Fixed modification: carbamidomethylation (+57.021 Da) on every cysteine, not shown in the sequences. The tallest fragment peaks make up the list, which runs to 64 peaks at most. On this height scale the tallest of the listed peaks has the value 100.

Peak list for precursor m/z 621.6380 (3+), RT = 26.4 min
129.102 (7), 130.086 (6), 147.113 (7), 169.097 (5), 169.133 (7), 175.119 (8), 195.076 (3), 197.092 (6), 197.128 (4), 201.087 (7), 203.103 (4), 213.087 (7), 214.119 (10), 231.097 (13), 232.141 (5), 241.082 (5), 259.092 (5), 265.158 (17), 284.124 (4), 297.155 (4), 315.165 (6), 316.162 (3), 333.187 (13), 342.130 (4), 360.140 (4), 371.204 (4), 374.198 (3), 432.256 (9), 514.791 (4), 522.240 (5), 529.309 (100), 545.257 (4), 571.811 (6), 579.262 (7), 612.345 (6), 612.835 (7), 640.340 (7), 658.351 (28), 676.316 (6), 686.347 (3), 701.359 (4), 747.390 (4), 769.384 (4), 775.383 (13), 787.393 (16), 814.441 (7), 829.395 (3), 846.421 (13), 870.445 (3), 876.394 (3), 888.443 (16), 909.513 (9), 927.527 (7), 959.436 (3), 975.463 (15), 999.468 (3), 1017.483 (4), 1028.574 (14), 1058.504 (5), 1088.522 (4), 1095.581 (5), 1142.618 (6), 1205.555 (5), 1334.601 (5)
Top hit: VNGNHGPVAETEEPVTGR, 99%
Chemical formula: C77H123N25O29
Calculated mass: 1861.8919 Da
Error: +0.2 ppm
Protein match: Phenylalanine-4-hydroxylase (PAH, A0A671WTF0)
Residues: 8-25
Taxon: Sparus aurata
Measured neutral mass: 1861.892 Da
Identified fragments:
int PV-CO 169.13
y1 175.12
b2-NH3 197.09
int PV 197.13
int AE 201.09
int ET-CO 203.10
int ET-H2O 213.09
b2 214.12
int ET 231.10
y2 232.14
int EE-H2O 241.08
int EE 259.09
y5++ 265.16
y3-NH3 316.16
y3 333.19
int ETE-H2O 342.13
int ETE 360.14
y4 432.26
b5 522.24
y5 529.31
b6 579.26
y6-H2O 640.34
y6 658.35
b7 676.32
a8 747.39
y7-H2O 769.38
b8 775.38
y7 787.39
b9-NH3 829.40
b9 846.42
y8 888.44
b10 975.46
y9-H2O 999.47
y9 1017.48
b11-H2O 1058.50
y10 1088.52
b12 1205.56
b13 1334.60
Likely co-fragmented peptide: VNTLIRPDGEK, charge 2, m/z 621.34; its peaks: y1 147.11, b3 315.17, y5 545.26, y6 701.36, y7 814.44, b8 909.51, y8 927.53, y9 1028.57, b10 1095.58, y10 1142.62

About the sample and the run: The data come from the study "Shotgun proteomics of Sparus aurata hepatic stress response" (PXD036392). Sample: Sparus aurata. Recorded for this sample: material: liver; trial: net handling; time: 45 days. Proteolytic enzyme: trypsin. Source instrument: Q Exactive.